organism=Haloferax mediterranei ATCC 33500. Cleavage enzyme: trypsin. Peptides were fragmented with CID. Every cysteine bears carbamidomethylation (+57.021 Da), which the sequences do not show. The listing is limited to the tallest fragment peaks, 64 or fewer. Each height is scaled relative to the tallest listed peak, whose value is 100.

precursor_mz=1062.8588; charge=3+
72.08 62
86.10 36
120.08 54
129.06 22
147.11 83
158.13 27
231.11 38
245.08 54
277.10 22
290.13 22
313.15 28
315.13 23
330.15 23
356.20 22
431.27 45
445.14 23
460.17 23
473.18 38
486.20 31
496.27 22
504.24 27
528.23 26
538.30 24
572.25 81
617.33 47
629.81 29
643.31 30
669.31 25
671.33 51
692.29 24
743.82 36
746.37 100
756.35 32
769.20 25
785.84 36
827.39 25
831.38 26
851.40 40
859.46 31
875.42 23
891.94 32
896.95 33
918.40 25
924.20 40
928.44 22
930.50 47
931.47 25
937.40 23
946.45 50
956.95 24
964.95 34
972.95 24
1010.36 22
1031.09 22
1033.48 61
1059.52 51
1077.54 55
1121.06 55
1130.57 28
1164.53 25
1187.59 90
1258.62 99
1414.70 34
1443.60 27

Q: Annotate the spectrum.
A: 147.11 -> y1 +K; 431.27 -> y4 +NAV; 617.33 -> y6 +GE; 746.37 -> y7 +E; 859.46 -> y8 +I; 930.50 -> y9 +A; 1059.52 -> y10 +E; 1130.57 -> y11 +A; 1187.59 -> y12 +G; 629.81 -> y13^2+ +A; 1414.70 -> y15 +GV; 1077.54 -> y22^2+; 1121.06 -> y23^2+ +S; 572.25 -> b5; 671.33 -> b6 +V; 875.42 -> b8 +GF; 946.45 -> b9 +A; 1033.48 -> b10 +S; 1258.62 -> b12 +PQ; 928.44 -> b9-H2O; 1443.60 -> b14-NH3; 245.08 -> internal DE; 313.15 -> internal SPQ; 315.13 -> internal ENA; 72.08 -> immonium V; 86.10 -> immonium L/I; 120.08 -> immonium F

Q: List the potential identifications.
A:
1) VVDEEVGFASPQSDQLAGVAGAEAIEGENAVK, probability 0.99